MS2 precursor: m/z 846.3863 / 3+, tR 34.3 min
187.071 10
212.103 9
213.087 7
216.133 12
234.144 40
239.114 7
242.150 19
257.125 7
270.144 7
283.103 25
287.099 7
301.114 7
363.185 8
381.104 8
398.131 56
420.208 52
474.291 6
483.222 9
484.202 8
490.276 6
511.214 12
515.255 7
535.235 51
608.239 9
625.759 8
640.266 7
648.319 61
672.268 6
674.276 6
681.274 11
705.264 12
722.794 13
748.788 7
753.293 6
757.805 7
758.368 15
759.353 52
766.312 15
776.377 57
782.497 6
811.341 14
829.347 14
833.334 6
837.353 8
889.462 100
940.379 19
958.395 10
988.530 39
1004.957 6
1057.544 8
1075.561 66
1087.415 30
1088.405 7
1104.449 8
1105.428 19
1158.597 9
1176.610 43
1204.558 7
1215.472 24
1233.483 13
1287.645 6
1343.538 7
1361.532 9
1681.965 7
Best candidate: EGNDLYHEM[Oxidation]QQTSVIQLDGESK, probability 0.99
Modified residues: oxidation on M9; Theoretical neutral mass: 2536.1388 Da; Share of listed intensity explained: 86%; Source protein: ATP synthase subunit beta (CTHT_0006240, G0RYC9); Residues the ladder does not order: D4-H7, S21-K22
Explained peaks: 187.071 b2, 216.133 y2-H2O, 234.144 y2, 242.150 int(IQ), 257.125 int(QQ), 283.103 b3-H2O, 287.099 int(GND), 301.114 b3, 363.185 y3, 398.131 b4-H2O, 420.208 y4, 511.214 b5-H2O, 535.235 y5, 608.239 b10-H2O^2+, 648.319 y6, 672.268 b11-H2O^2+, 674.276 b6-H2O, 681.274 b11^2+, 722.794 b12-H2O^2+, 758.368 y7-H2O, 759.353 y7-NH3, 766.312 b13-H2O^2+, 776.377 y7, 811.341 b7-H2O, 829.347 b7, 889.462 y8, 940.379 b8-H2O, 958.395 b8, 988.530 y9, 1057.544 y10-H2O, 1075.561 y10, 1087.415 b9-H2O, 1088.405 b9-NH3, 1105.428 b9, 1158.597 y11-H2O, 1176.610 y11, 1204.558 y21^2+, 1215.472 b10-H2O, 1233.483 b10, 1287.645 y12-NH3, 1343.538 b11-H2O, 1361.532 b11

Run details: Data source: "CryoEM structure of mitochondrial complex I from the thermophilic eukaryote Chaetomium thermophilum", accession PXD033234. The sample material stems from Thermochaetoides thermophila. Conditions of this sample: material: purified mitochondrial complex I. Enzyme used for proteolysis: trypsin. Instrument and fragmentation method: Orbitrap Fusion Lumos, HCD.